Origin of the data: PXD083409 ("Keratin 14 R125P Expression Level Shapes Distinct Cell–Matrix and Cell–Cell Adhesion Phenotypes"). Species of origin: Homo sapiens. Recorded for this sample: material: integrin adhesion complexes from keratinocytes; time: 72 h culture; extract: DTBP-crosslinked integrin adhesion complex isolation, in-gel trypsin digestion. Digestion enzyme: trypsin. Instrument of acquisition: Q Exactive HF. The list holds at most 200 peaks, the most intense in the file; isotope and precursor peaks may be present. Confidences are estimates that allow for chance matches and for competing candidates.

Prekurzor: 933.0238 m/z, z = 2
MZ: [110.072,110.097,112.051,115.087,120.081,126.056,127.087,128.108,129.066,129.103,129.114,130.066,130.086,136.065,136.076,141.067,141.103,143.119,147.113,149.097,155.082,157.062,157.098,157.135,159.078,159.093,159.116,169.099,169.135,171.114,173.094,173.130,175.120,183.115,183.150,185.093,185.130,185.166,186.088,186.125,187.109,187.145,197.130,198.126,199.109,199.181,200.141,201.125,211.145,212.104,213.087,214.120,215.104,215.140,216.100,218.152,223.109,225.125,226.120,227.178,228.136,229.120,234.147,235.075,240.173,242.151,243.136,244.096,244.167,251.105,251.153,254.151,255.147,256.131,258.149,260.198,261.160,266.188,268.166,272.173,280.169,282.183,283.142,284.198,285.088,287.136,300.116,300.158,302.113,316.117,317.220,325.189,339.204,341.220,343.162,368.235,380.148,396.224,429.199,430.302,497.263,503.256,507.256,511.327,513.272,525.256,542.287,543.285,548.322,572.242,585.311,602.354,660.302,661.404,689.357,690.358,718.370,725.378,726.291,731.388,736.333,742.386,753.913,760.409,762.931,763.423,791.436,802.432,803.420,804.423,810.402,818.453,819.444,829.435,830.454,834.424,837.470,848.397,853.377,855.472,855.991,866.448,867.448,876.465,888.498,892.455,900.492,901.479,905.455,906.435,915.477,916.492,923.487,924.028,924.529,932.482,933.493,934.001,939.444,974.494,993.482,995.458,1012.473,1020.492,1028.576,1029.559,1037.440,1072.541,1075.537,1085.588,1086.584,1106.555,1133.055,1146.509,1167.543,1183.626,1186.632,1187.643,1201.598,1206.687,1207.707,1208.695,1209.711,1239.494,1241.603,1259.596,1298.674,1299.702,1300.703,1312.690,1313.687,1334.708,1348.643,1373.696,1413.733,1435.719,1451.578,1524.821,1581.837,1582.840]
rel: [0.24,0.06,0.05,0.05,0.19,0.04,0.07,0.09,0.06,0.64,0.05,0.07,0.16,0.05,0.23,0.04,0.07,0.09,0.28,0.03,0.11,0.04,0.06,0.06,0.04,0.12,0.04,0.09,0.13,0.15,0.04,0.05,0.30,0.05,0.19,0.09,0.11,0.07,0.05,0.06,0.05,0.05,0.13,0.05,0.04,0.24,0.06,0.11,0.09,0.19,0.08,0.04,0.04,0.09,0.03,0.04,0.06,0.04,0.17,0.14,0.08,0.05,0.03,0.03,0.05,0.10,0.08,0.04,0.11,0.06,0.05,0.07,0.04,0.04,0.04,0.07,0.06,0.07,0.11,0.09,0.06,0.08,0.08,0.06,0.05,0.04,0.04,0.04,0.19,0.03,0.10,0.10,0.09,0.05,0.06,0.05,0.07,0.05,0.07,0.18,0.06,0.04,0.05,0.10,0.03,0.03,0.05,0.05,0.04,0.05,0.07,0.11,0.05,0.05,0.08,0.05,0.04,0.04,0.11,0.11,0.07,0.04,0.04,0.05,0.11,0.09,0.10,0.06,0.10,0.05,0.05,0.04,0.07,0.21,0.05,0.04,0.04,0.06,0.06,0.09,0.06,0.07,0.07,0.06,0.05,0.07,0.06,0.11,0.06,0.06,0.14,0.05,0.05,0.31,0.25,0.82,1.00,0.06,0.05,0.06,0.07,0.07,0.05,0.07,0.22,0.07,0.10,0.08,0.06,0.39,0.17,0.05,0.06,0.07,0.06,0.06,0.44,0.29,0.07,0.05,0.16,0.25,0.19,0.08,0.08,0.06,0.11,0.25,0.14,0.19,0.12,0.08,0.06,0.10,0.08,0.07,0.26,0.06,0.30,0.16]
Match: [Acetyl]-LKGPQITGPSLEGDLGLK
Certainty: 0.80
Also possible: LK[Acetyl]GPQITGPSLEGDLGLK (0.10)
The site of the modification is ambiguous.
From protein: Neuroblast differentiation-associated protein AHNAK (AHNAK, Q09666)
Location: 370-387
Organism: Homo sapiens
Precursor neutral mass: 1864.033 Da
Ion assignments for the leading candidate: 128.108 (a1) | 129.103 (y1-H2O) | 130.086 (y1-NH3) | 147.113 (y1) | 256.131 (TGP internal) | 260.198 (y2) | 266.188 (b2-H2O) | 283.142 (GPQ internal) | 284.198 (b2) | 300.158 (LEG internal) | 317.220 (y3) | 339.204 (PQI internal) | 341.220 (b3) | 343.162 (TGPS internal) | 396.224 (GPQI internal) | 430.302 (y4) | 548.322 (b5-H2O) | 585.311 (y12-NH3^2+) | 602.354 (y6) | 661.404 (b6-H2O) | 718.370 (b14^2+) | 731.388 (y7) | 753.913 (y15-H2O^2+) | 762.931 (y15^2+) | 763.423 (b7-NH3) | 791.436 (y16^2+) | 803.420 (b16^2+) | 837.470 (b8) | 855.472 (y17^2+) | 924.028 (precursor-H2O^2+) | 924.529 (precursor-H2O^2+ 13C) | 1028.576 (y10) | 1085.588 (y11) | 1086.584 (y11 13C) | 1186.632 (y12) | 1187.643 (y12 13C) | 1299.702 (y13) | 1300.703 (y13 13C) | 1435.719 (b14) | 1524.821 (y15) | 1581.837 (y16) | 1582.840 (y16 13C)